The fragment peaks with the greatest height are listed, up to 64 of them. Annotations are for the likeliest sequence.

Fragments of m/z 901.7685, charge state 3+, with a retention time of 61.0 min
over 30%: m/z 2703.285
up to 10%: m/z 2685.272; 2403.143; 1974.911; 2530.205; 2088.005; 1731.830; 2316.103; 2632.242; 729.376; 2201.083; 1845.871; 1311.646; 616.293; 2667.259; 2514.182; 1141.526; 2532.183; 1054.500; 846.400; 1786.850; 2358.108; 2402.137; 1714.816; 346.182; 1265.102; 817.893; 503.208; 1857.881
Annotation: 346.18 [y3] | 503.21 [b5] | 616.29 [b6] | 729.38 [b7] | 817.89 [y15²⁺] | 846.40 [y8] | 1054.50 [y10] | 1141.53 [y11] | 1311.65 [y13] | 1714.82 [y16-NH3] | 1731.83 [y16] | 1786.85 [b16] | 1845.87 [y17] | 1857.88 [b17] | 1974.91 [y18] | 2088.01 [y19] | 2201.08 [y20] | 2316.10 [y21] | 2358.11 [b22] | 2403.14 [y22] | 2514.18 [y23-NH3] | 2632.24 [y24] | 2703.29 [prec]
Suggested sequence: ATQSDLIENPWHGLSHASNAIDGNR
Assignment confidence: near certain, 99%
Lower-ranked matches: none found
Elemental formula: C114H175N37O40
Monoisotopic mass: 2702.2797 Da
Precursor mass error: +1.5 ppm
Intensity explained: 89%
Protein: Si:ch211-215k15.4 (LOC110514368, A0A8C7NXJ4)
Residues: 34-58
Order taken from the database: T2-Q3, W11-H12, G13-L14, S18-D22, G23-R25

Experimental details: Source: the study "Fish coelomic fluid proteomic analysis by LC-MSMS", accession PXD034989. The study characterises the proteome of rainbow trout coelomic fluid and looks for proteins that explain why salmonid eggs stay viable after ovulation. Coelomic fluid from three salmonid species was compared with ovarian fluid from non-salmonid fishes. Rainbow trout coelomic fluid was also fractionated by gel filtration and anion exchange, and the fractions that preserved egg viability were analysed. The proteins underwent trypsin digestion. Data acquired on timsTOF Pro.